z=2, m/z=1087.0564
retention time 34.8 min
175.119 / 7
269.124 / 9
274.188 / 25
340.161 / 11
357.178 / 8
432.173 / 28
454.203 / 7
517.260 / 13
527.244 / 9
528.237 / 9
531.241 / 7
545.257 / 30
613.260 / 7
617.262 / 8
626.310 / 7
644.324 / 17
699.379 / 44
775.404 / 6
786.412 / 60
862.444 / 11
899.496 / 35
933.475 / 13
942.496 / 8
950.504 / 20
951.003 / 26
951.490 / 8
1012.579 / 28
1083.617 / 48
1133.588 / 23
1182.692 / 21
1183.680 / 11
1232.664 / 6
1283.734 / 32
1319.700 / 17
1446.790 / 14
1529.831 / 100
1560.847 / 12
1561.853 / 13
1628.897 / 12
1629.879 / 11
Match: SDAPGNANYTVALLSPNVDVR - fairly confident
Molecular formula: C93H149N27O33
Theoretical neutral mass: 2172.0811 Da
Explained intensity: 54%
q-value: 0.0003
Protein: TonB-dependent receptor plug (Celly_2339, F0RGV4)
Residues: 407-427
Neutral mass: 2172.098 Da
Peptide ends: one end was not made by the enzyme
Order not shown by the fragments: S1-A3, P4-A7, P16-D19
Assignments:
- y1, 175.119
- internal PGN, 269.124
- y2, 274.188
- internal APGN, 340.161
- internal PGNAN, 454.203
- b7, 613.260
- y6, 699.379
- y7, 786.412
- y8, 899.496
- y18++, 950.504
- y18++ iso1, 951.003
- y9, 1012.579
- y10, 1083.617
- y11, 1182.692
- y12, 1283.734
- y13, 1446.790
- y14, 1560.847
- y14 iso1, 1561.853

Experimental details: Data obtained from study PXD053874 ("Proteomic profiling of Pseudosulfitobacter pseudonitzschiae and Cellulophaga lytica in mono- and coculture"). Organisms in this study: Cellulophaga lytica and Pseudosulfitobacter pseudonitzschiae. Conditions of this sample: material: cells from agar colonies; medium: RMAR agar (1.2% agar). Protein digestion was performed with trypsin. Mass spectrometer: Orbitrap Exploris 480. Fragmentation method: HCD.